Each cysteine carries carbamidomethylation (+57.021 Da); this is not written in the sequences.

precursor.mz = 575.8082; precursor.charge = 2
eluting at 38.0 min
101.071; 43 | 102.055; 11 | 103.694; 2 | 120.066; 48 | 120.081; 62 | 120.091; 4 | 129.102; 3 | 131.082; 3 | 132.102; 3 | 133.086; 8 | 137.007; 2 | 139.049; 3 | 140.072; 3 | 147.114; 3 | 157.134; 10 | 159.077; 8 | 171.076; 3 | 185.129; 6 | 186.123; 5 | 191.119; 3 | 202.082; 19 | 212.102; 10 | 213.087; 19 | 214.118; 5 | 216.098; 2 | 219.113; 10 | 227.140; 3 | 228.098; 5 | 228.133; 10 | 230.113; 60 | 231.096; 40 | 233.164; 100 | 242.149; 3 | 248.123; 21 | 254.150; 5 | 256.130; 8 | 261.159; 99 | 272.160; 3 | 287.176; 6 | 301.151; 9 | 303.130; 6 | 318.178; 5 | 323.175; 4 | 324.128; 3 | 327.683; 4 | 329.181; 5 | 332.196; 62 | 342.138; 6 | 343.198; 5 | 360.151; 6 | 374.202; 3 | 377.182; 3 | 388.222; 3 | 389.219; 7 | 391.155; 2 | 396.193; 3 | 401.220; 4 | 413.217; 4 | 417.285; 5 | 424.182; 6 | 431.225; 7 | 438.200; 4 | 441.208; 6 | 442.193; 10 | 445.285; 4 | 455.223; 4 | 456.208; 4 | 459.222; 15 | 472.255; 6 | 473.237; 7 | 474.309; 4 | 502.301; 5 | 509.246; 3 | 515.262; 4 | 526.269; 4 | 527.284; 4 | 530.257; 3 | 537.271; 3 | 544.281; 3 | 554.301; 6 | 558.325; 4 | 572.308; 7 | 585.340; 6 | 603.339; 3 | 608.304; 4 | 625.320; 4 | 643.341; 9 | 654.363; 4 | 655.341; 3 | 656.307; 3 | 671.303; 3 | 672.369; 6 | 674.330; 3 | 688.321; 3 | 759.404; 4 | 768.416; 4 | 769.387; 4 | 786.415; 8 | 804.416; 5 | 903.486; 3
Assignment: LFALGTSNVQT (99%)
Elemental formula: C51H83N13O17
Monoisotopic mass: 1149.6030 Da
Precursor error: -1.0 ppm
Bond coverage: 8 of 10
Measured neutral mass: 1149.602 Da
Identified fragments:
* 120.07 = y1
* 248.12 = y2
* 261.16 = b2
* 332.20 = b3
* 445.29 = b4
* 502.30 = b5
* 603.34 = b6
* 804.42 = b8
* 903.49 = b9
* 102.06 = y1-H2O
* 230.11 = y2-H2O
* 231.10 = y2-NH3
* 329.18 = y3-H2O
* 530.26 = y5-H2O
* 688.32 = y7-H2O
* 585.34 = b6-H2O
* 672.37 = b7-H2O
* 786.42 = b8-H2O
* 233.16 = a2
* 417.29 = a4
* 474.31 = a5
* 131.08 = int(GT-CO)
* 157.13 = int(AL-CO)
* 159.08 = int(GT)
* 185.13 = int(AL)
* 186.12 = int(NV-CO)
* 202.08 = int(SN)
* 214.12 = int(NV)
* 219.11 = int(FA)
* 228.13 = int(VQ)
* 242.15 = int(ALG)
* 254.15 = int(LGT-H2O)
* 272.16 = int(LGT)
* 301.15 = int(SNV)
* 303.13 = int(TSN)
* 343.20 = int(ALGT)
* 360.15 = int(GTSN)
* 389.22 = int(FALG)
* 101.07 = Q immonium
* 120.08 = F immonium

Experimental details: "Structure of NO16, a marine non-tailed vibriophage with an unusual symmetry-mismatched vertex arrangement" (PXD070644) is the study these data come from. Species listed for the study: Vibrio anguillarum and Elsinorevirus NO16. Experimental condition: strain: NO16; material: purified virions; extract: S-Trap trypsin digestion; genome: MH730557. Protein digestion was performed with trypsin. Fragmentation by HCD; spectra measured on Orbitrap Exploris 240.